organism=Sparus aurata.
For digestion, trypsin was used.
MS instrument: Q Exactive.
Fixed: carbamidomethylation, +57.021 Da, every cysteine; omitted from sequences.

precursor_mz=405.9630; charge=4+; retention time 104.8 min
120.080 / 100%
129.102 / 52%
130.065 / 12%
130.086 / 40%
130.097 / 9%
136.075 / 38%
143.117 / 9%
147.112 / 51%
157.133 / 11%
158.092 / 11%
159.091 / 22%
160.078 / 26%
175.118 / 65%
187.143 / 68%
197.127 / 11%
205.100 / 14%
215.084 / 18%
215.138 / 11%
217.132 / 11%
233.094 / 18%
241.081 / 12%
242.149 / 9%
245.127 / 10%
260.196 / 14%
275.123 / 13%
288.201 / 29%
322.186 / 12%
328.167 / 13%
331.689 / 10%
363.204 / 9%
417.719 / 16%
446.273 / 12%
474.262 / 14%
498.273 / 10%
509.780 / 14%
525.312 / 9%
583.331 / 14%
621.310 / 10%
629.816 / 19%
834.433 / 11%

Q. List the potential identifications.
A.
1. MTIQEALNHHWIK - almost certain, 99%

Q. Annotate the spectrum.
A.
129.102  y1-H2O
130.086  y1-NH3
147.112  y1
159.091  immonium W
205.100  a2
215.084  b2-H2O
233.094  b2
260.196  y2
328.167  b3-H2O
417.719  y6++
446.273  y3
474.262  y7++
509.780  y8++
583.331  y4
629.816  y10-NH3++
834.433  y6